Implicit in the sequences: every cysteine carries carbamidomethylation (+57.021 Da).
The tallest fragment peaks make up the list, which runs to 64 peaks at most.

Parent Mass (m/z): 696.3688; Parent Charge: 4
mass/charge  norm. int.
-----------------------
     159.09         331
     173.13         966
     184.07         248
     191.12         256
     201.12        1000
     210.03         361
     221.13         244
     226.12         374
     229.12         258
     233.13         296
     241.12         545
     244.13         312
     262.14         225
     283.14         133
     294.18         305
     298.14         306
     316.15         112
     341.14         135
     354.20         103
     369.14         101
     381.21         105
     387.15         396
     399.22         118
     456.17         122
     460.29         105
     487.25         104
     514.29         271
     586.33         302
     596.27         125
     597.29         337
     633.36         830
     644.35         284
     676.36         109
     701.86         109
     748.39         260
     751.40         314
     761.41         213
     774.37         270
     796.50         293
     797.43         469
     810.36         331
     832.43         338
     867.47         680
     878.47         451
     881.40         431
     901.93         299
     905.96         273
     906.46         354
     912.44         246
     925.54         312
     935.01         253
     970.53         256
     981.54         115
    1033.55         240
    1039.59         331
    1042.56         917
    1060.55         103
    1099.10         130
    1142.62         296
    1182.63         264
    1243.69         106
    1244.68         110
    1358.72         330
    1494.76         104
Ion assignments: internal-DLS-H2O = 298.14, internal-DLS = 316.15, b(4)-NH3 = 369.14, y(5) = 633.36, y(17) 3+ = 676.36, y(12) 2+ = 748.39, y(7) = 867.47, y(14) 2+ = 878.47, y(15) 2+ = 935.01, y(16) 2+ = 970.53, y(18)-H2O 2+ = 1033.55, y(18) 2+ = 1042.56, y(19) 2+ = 1099.10, y(9) = 1142.62, y(10) = 1243.69, y(11) = 1358.72
Plausible peptides:
- NGVDLSIGSALFLHN(+0.98)TFKPHPEFLK, probability 0.95
Mods: deamidation on N15
Molecular formula: C130H196N32O36
Calculated monoisotopic mass: 2781.4490 Da
Error: -1.0 ppm
Share of listed intensity explained: 28%
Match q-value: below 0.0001
Measured neutral mass: 2781.446 Da
Order not fixed by the main ion series: N1-S6, F12-L13, F17-K18, P19-H20, P21-K25

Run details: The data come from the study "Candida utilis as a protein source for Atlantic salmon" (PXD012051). The biological source of the sample is Salmo salar. The sample: material: blood plasma. Enzyme: trypsin. The instrument used was Q Exactive.